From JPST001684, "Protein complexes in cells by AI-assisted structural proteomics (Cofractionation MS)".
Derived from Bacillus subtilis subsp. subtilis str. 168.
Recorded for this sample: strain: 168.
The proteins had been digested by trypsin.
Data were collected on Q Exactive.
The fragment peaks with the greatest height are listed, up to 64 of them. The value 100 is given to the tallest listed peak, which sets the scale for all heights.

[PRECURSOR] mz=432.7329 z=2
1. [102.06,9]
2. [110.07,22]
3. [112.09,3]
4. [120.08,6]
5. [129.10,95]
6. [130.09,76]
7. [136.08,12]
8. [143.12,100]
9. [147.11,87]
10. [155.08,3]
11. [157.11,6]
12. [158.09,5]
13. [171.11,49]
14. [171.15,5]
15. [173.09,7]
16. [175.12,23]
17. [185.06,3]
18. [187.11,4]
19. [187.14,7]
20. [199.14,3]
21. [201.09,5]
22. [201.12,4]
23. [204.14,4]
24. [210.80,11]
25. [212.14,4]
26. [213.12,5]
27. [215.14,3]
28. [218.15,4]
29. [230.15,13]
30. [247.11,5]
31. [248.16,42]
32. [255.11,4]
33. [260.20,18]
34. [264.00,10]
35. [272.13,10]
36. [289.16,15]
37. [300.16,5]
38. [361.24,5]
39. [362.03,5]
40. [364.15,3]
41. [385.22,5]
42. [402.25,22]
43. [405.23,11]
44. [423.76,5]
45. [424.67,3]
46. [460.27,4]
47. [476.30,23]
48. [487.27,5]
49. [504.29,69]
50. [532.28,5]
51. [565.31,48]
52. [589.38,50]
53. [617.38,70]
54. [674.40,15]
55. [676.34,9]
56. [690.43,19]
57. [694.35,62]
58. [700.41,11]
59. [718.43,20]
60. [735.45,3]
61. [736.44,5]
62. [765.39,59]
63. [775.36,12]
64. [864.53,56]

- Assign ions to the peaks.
  143.12 = a(2), 694.35 = y(5), 765.39 = y(6), 171.11 = b(2), 565.31 = y(4), 175.12 = y(1), 402.25 = y(3), 289.16 = y(2), 136.08 = imm Y, 272.13 = y(2)-NH3, 102.06 = imm E, 676.34 = y(5)-H2O, 157.11 = y(1)-H2O, 158.09 = y(1)-NH3, 300.16 = b(3), 385.22 = y(3)-NH3, 112.09 = imm R-NH3, 364.15 = internal-AEY

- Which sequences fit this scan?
  1) VAEYLNR (prob. 99%)